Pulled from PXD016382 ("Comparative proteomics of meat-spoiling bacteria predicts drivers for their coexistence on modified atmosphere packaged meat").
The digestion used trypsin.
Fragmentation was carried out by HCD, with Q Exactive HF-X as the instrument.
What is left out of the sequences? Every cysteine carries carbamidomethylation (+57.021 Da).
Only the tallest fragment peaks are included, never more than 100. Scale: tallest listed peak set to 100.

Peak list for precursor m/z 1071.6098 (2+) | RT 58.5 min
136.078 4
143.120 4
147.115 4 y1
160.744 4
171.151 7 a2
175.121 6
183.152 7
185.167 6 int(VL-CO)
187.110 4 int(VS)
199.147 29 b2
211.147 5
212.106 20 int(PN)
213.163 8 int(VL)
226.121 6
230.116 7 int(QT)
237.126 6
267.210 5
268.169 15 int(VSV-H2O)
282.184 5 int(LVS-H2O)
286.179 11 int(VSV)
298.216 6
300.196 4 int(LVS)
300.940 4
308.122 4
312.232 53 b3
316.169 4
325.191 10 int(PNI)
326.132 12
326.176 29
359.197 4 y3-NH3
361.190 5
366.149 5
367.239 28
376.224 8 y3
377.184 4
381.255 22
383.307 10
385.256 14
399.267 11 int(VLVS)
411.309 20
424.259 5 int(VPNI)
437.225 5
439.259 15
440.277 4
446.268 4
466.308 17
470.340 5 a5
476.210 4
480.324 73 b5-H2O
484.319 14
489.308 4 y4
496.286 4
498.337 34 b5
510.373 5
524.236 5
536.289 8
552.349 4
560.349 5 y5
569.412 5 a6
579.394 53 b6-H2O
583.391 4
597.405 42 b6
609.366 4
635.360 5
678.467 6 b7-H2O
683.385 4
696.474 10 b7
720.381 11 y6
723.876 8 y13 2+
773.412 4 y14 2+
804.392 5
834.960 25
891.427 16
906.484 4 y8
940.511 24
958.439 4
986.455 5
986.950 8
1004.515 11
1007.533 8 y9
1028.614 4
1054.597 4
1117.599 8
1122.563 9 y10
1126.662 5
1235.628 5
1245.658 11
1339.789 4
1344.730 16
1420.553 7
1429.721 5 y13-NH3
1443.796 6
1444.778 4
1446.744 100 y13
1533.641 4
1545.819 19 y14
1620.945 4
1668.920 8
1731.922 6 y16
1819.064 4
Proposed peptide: VVLVSVVPNIDTSVCAIQTK [99%]
PTMs: only the fixed ones
Chemical formula: C94H164N24O30S
Calculated monoisotopic mass: 2141.1766 Da
Bond coverage: 14 of 19
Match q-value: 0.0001
From protein: Thiol peroxidase (tpx, A0AAW9K8T2)
Location: 45-64
Species: Carnobacterium maltaromaticum
Measured neutral mass: 2141.205 Da
Residues whose order the peaks leave open: P8-I10, S13-V14, Q18-T19
Probably mixed in: TYPNPQVVQLISSQIDADR/2 at m/z 1072.56, with y1 175.12, y3 361.19, y7 804.39, y8 891.43, y9 1004.52, y10 1117.60, y11 1245.66, y12 1344.73, y13 1443.80, b15 1668.92